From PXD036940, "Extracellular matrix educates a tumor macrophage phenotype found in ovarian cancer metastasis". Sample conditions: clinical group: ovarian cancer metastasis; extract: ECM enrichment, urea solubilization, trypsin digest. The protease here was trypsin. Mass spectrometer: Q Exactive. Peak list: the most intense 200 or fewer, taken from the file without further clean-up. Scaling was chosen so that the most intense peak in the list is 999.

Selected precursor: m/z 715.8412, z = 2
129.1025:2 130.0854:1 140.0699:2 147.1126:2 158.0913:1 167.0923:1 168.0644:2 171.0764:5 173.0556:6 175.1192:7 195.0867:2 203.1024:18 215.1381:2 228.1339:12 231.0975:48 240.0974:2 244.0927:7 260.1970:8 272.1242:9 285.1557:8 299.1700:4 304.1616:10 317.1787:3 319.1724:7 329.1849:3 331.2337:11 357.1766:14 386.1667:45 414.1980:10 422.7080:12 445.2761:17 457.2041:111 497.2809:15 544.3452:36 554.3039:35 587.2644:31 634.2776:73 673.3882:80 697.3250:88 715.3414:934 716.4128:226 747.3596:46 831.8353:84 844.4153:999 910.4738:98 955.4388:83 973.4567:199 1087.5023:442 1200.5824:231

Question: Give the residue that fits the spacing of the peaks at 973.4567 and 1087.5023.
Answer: The match is asparagine (N): gap 114.0456, residue mass 114.0429.

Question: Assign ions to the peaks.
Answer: {"175.1192": "y1", "304.1616": "y2", "634.2776": "y5", "747.3596": "y6", "844.4153": "y7", "422.7080": "y7(2+)", "973.4567": "y8", "1087.5023": "y9", "1200.5824": "y10", "231.0975": "b2", "587.2644": "b5", "158.0913": "y1-NH3", "414.1980": "y7-NH3(2+)", "955.4388": "y8-H2O", "203.1024": "a2", "228.1339": "internal LN", "244.0927": "internal NE", "357.1766": "internal ELN"}

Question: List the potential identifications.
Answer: TELNEPLSNEER (99%)

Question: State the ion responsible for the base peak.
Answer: m/z 844.4153 is identified as y7, representing the last 7 residues (PLSNEER), charge 1+.

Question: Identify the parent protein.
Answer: 14-3-3 protein gamma (YWHAG, P61981), residues 31 to 42.

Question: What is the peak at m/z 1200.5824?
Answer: Identity of m/z 1200.5824: y10 - the last 10 residues (LNEPLSNEER), charge 1+.

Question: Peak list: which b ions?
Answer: b2 and b5.